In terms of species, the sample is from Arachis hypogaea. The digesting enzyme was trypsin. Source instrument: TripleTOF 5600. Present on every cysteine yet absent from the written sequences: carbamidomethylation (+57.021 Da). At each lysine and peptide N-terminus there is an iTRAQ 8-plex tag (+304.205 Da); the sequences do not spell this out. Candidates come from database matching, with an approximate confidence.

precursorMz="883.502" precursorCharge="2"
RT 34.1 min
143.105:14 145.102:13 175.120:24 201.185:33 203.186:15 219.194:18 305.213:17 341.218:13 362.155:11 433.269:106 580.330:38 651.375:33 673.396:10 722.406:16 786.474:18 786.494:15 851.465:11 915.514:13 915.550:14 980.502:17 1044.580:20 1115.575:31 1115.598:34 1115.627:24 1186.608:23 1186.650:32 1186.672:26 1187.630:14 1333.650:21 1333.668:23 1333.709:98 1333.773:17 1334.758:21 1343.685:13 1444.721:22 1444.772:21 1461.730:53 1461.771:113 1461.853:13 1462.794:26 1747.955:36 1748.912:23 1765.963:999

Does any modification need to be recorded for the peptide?
Modifications to report: none.

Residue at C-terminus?
R = arginine.

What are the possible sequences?
QFAAEEISAQVLR (99%)

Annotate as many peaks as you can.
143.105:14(none) 145.102:13(none) 175.120:24(y1) 201.185:33(none) 203.186:15(none) 219.194:18(none) 305.213:17(intact tag) 341.218:13(internal QVL) 362.155:11(none) 433.269:106(b1) 580.330:38(b2) 651.375:33(b3) 673.396:10(y6) 722.406:16(b4) 786.474:18(y7) 786.494:15(none) 851.465:11(b5) 915.514:13(y8) 915.550:14(none) 980.502:17(b6) 1044.580:20(y9) 1115.575:31(none) 1115.598:34(y10) 1115.627:24(none) 1186.608:23(none) 1186.650:32(y11) 1186.672:26(none) 1187.630:14(none) 1333.650:21(none) 1333.668:23(none) 1333.709:98(y12) 1333.773:17(none) 1334.758:21(none) 1343.685:13(none) 1444.721:22(none) 1444.772:21(none) 1461.730:53(none) 1461.771:113(b11-NH3) 1461.853:13(none) 1462.794:26(none) 1747.955:36(none) 1748.912:23(none) 1765.963:999(p)